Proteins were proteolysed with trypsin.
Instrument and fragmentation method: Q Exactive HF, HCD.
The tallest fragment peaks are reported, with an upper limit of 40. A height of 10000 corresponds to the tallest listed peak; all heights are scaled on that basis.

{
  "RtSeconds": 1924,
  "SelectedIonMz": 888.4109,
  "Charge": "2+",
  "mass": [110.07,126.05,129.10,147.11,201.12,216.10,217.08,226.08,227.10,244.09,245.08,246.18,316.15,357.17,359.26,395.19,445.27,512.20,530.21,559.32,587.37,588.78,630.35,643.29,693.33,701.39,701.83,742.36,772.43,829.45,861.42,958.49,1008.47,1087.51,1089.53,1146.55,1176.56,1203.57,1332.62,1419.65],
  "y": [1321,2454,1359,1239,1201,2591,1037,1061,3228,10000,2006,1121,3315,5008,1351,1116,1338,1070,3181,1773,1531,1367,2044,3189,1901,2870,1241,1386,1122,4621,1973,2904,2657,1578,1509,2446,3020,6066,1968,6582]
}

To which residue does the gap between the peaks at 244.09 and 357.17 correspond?
Observed difference: 113.08. Matching residue: leucine or isoleucine (L/I). Residue mass: 113.08.

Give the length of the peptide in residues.
Length: 18 residues.

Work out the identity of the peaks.
ion	m/z
y1	147.11
y2	246.18
y4	445.27
y5	559.32
y6	630.35
y7	701.39
y8	772.43
y9	829.45
y10	958.49
y11	1089.53
y12	1146.55
y13	1203.57
y14	1332.62
y15	1419.65
b2	244.09
b3	357.17
y1-H2O	129.10
b2-H2O	226.08
a2	216.10
internal-IS	201.12
internal-SE	217.08

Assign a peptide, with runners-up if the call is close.
* NEISEGGMEGAAANAQVK - 99%

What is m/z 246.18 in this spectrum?
Peak m/z 246.18 -> y2: the last 2 residues (VK), charge 1+.

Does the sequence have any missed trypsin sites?
No missed sites.

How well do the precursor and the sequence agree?
Using the theoretical m/z of 888.4151, one obtains an error of -4.7 ppm.